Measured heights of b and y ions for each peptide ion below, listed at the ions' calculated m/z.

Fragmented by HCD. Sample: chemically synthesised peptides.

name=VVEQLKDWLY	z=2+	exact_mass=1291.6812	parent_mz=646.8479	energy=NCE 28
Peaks
	Masse 182.081, Int. 100 <y1>
	Masse 199.144, Int. 67 <b2>
	Masse 295.165, Int. 36 <y2>
	Masse 328.187, Int. 13 <b3>
	Masse 456.245, Int. 11 <b4>
	Masse 499.769, Int. 11 <b8²⁺>
	Masse 547.779, Int. 4 <y8²⁺>
	Masse 556.311, Int. 9 <b9²⁺>
	Masse 569.329, Int. 17 <b5>
	Masse 697.424, Int. 3 <b6>
	Masse 724.366, Int. 34 <y5>
	Masse 812.451, Int. 20 <b7>
	Masse 837.451, Int. 28 <y6>
	Masse 965.509, Int. 22 <y7>
	Masse 998.531, Int. 81 <b8>
	Masse 1094.552, Int. 77 <y8>
	Masse 1111.615, Int. 49 <b9>
	Masse 1193.620, Int. 8 <y9>

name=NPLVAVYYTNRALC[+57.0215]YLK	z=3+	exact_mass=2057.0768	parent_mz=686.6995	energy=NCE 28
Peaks
	Masse 147.113, Int. 5 <y1>
	Masse 212.103, Int. 13 <b2>
	Masse 260.197, Int. 3 <y2>
	Masse 325.187, Int. 26 <b3>
	Masse 423.260, Int. 2 <y3>
	Masse 424.255, Int. 8 <b4>
	Masse 495.293, Int. 3 <b5>
	Masse 569.805, Int. 2 <y9²⁺>
	Masse 583.291, Int. 3 <y4>
	Masse 594.361, Int. 1 <b6>
	Masse 651.337, Int. 8 <y10²⁺>
	Masse 732.869, Int. 24 <y11²⁺>
	Masse 782.403, Int. 30 <y12²⁺>
	Masse 817.922, Int. 100 <y13²⁺>
	Masse 818.419, Int. 83 <b14²⁺>
	Masse 867.456, Int. 72 <y14²⁺>
	Masse 923.998, Int. 19 <y15²⁺>
	Masse 972.524, Int. 2 <y16²⁺>
	Masse 1301.667, Int. 1 <y10>

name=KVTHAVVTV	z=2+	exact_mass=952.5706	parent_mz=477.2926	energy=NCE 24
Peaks
	Masse 118.086, Int. 14 <y1>
	Masse 219.134, Int. 95 <y2>
	Masse 228.171, Int. 2 <b2>
	Masse 269.161, Int. 2 <b5²⁺>
	Masse 318.202, Int. 12 <y3>
	Masse 318.695, Int. 16 <b6²⁺>
	Masse 329.218, Int. 2 <b3>
	Masse 368.229, Int. 41 <b7²⁺>
	Masse 417.271, Int. 2 <y4>
	Masse 418.753, Int. 100 <b8²⁺>
	Masse 466.277, Int. 6 <b4>
	Masse 488.308, Int. 2 <y5>
	Masse 537.314, Int. 9 <b5>
	Masse 625.367, Int. 3 <y6>
	Masse 636.383, Int. 43 <b6>
	Masse 726.414, Int. 4 <y7>
	Masse 735.451, Int. 98 <b7>
	Masse 825.483, Int. 2 <y8>
	Masse 836.499, Int. 27 <b8>

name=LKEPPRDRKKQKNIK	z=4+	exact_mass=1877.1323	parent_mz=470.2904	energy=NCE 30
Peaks
	Masse 147.113, Int. 4 <y1>
	Masse 242.186, Int. 7 <b2>
	Masse 371.229, Int. 4 <b3>
	Masse 503.311, Int. 36 <y12³⁺>
	Masse 540.322, Int. 39 <b13³⁺>
	Masse 546.325, Int. 72 <y13³⁺>
	Masse 578.016, Int. 13 <b14³⁺>
	Masse 589.023, Int. 100 <y14³⁺>
	Masse 624.880, Int. 1 <b10²⁺>
	Masse 754.463, Int. 6 <y12²⁺>
	Masse 809.979, Int. 7 <b13²⁺>

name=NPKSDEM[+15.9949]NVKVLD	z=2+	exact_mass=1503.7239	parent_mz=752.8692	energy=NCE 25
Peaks
	Masse 212.103, Int. 2 <b2>
	Masse 247.129, Int. 3 <y2>
	Masse 340.198, Int. 8 <b3>
	Masse 346.197, Int. 5 <y3>
	Masse 427.230, Int. 3 <b4>
	Masse 466.693, Int. 2 <b8²⁺>
	Masse 474.292, Int. 11 <y4>
	Masse 516.227, Int. 4 <b9²⁺>
	Masse 542.257, Int. 4 <b5>
	Masse 580.274, Int. 12 <b10²⁺>
	Masse 629.808, Int. 100 <b11²⁺>
	Masse 647.321, Int. 50 <y11²⁺>
	Masse 671.299, Int. 4 <b6>
	Masse 686.350, Int. 77 <b12²⁺>
	Masse 695.848, Int. 24 <y12²⁺>
	Masse 834.439, Int. 3 <y7>
	Masse 932.378, Int. 3 <b8>
	Masse 963.482, Int. 3 <y8>
	Masse 1031.446, Int. 24 <b9>
	Masse 1078.509, Int. 4 <y9>
	Masse 1159.541, Int. 6 <b10>
	Masse 1165.541, Int. 14 <y10>
	Masse 1293.635, Int. 2 <y11>

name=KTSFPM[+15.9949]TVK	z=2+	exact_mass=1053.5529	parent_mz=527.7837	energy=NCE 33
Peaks
	Masse 147.113, Int. 31 <y1>
	Masse 230.150, Int. 13 <b2>
	Masse 246.181, Int. 11 <y2>
	Masse 281.155, Int. 6 <b5²⁺>
	Masse 317.182, Int. 2 <b3>
	Masse 347.229, Int. 13 <y3>
	Masse 354.673, Int. 7 <b6²⁺>
	Masse 405.197, Int. 4 <b7²⁺>
	Masse 464.250, Int. 11 <b4>
	Masse 494.264, Int. 4 <y4>
	Masse 591.317, Int. 94 <y5>
	Masse 708.339, Int. 6 <b6>
	Masse 738.385, Int. 20 <y6>
	Masse 809.386, Int. 7 <b7>
	Masse 825.417, Int. 91 <y7>
	Masse 908.455, Int. 22 <b8>
	Masse 926.465, Int. 100 <y8>

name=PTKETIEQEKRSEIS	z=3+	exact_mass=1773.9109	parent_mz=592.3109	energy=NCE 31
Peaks
	Masse 106.050, Int. 38 <y1>
	Masse 199.108, Int. 56 <b2>
	Masse 219.134, Int. 12 <y2>
	Masse 327.203, Int. 12 <b3>
	Masse 360.206, Int. 12 <y6²⁺>
	Masse 456.245, Int. 12 <b4>
	Masse 488.757, Int. 12 <y8²⁺>
	Masse 553.278, Int. 12 <y9²⁺>
	Masse 557.293, Int. 50 <b5>
	Masse 591.310, Int. 25 <y5>
	Masse 592.812, Int. 94 <b10²⁺>
	Masse 660.344, Int. 100 <y11²⁺>
	Masse 714.378, Int. 31 <b12²⁺>
	Masse 719.405, Int. 31 <y6>
	Masse 724.865, Int. 44 <y12²⁺>
	Masse 778.899, Int. 19 <b13²⁺>
	Masse 788.912, Int. 75 <y13²⁺>
	Masse 835.441, Int. 31 <b14²⁺>
	Masse 839.436, Int. 69 <y14²⁺>
	Masse 848.447, Int. 19 <y7>
	Masse 976.506, Int. 12 <y8>
	Masse 1105.548, Int. 19 <y9>

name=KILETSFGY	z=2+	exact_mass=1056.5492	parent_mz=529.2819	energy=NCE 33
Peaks
	Masse 182.081, Int. 100 <y1>
	Masse 239.103, Int. 76 <y2>
	Masse 242.186, Int. 3 <b2>
	Masse 355.270, Int. 8 <b3>
	Masse 386.171, Int. 9 <y3>
	Masse 473.203, Int. 1 <y4>
	Masse 484.313, Int. 5 <b4>
	Masse 585.361, Int. 3 <b5>
	Masse 672.393, Int. 11 <b6>
	Masse 819.461, Int. 6 <b7>
	Masse 876.483, Int. 7 <b8>